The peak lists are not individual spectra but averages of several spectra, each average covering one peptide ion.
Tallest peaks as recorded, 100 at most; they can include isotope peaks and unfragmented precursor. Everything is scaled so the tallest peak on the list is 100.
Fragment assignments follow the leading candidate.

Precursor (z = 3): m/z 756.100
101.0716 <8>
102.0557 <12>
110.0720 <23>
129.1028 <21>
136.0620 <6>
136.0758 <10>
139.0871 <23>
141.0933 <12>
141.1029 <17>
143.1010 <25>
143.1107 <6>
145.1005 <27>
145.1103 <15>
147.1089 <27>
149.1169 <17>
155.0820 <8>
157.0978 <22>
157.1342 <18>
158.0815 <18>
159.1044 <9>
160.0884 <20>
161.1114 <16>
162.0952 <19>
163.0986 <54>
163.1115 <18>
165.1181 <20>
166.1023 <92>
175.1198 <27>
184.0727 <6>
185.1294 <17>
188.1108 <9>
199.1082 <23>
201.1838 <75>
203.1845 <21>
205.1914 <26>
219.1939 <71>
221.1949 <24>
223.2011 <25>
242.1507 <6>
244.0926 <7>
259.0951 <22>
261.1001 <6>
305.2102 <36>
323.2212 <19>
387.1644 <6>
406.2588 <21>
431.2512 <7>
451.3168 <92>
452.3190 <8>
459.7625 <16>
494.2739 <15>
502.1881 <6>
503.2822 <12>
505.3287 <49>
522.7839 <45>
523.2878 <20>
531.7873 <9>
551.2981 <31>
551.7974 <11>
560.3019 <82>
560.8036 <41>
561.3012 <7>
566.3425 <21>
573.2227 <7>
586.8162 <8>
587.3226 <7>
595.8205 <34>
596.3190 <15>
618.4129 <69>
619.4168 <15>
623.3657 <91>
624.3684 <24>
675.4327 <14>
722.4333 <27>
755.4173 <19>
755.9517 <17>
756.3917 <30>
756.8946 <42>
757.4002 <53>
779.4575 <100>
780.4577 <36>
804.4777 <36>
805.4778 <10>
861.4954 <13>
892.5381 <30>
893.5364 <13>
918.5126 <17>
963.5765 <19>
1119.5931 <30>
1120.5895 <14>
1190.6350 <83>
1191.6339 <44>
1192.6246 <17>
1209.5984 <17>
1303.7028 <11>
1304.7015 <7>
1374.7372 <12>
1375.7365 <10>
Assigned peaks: 102.0557 (immonium E), 242.1507 (internal GAL), 244.0926 (internal GEG), 305.2102 (intact tag), 406.2588 (b1), 451.3168 (y1), 452.3190 (y1+i), 505.3287 (b2), 566.3425 (y2), 618.4129 (b3), 619.4168 (b3+i), 623.3657 (y3), 624.3684 (y3+i), 675.4327 (b4), 722.4333 (y4), 779.4575 (y5), 780.4577 (y5+i), 804.4777 (b5), 805.4778 (b5+i), 861.4954 (b6), 892.5381 (y6), 893.5364 (y6+i), 918.5126 (b7), 963.5765 (y7), 1119.5931 (b10), 1120.5895 (b10+i), 1190.6350 (b11), 1191.6339 (b11+i), 1192.6246 (b11+2i), 1303.7028 (b12), 1304.7015 (b12+i), 1374.7372 (b13), 1375.7365 (b13+i)
Shortlist: {"(+304.21)-TVIGEGGSGGALAIGVGDK(+304.21)": "near certain"}
Modified residues: an iTRAQ 8-plex tag on the N-terminus and an iTRAQ 8-plex tag on K19
Formula: C84[13C]14H168N26[15N]2O32
Bonds covered: 16 of 18
Organism: Escherichia coli
Residues the ladder does not order: S8-G10

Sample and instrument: Sample from Escherichia coli. Method used for fragmentation: HCD.